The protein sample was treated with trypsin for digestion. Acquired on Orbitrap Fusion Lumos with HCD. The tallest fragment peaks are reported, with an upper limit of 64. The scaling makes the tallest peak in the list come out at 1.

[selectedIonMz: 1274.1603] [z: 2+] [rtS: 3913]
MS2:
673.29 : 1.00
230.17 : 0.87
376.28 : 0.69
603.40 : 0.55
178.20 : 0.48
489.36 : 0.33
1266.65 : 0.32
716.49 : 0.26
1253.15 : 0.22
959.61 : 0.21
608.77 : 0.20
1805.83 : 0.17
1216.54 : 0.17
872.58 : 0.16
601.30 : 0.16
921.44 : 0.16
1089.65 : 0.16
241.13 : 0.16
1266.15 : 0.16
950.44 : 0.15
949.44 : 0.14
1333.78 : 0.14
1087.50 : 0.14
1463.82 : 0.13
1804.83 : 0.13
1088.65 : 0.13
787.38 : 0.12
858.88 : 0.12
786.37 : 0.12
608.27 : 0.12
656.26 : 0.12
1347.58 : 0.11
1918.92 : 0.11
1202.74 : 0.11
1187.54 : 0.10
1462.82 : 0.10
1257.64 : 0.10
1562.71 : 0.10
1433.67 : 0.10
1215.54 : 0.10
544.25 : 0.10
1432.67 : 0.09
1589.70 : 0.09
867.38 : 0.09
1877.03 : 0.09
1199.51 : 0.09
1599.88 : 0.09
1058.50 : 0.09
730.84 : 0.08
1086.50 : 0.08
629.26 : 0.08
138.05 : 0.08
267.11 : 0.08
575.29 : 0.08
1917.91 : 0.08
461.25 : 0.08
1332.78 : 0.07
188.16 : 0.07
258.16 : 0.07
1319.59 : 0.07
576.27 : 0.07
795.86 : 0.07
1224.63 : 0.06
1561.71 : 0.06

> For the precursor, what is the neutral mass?
With 1.00728 as the proton mass, (m/z − 1.00728) × 2 = 2546.306 Da.

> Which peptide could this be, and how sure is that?
TREGNDLYHEMIESGVINLK(tmt)
Assignment confidence: 99%

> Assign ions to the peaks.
[(230.17, "intact tag"), (241.13, "b_2-NH3+"), (258.16, "b_2+"), (376.28, "y_1+"), (489.36, "y_2+"), (603.40, "y_3+"), (608.27, "b_10++"), (656.26, "b_6-NH3+"), (673.29, "b_6+"), (716.49, "y_4+"), (786.37, "b_7+"), (872.58, "y_6+"), (921.44, "a_8+"), (949.44, "b_8+"), (950.44, "b_8+ iso1"), (959.61, "y_7+"), (1058.50, "a_9+"), (1086.50, "b_9+"), (1088.65, "y_8+"), (1089.65, "y_8+ iso1"), (1187.54, "a_10+"), (1215.54, "b_10+"), (1332.78, "y_10+")]

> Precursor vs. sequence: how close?
The calculated m/z equals 1274.1574; accordingly, the error equals +2.3 ppm.

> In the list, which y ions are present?
y1, y2, y3, y4, y6, y7, y8 and y10.

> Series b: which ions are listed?
b2, b6, b7, b8, b9 and b10.

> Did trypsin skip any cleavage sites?
Yes; the enzyme missed 1, after R2.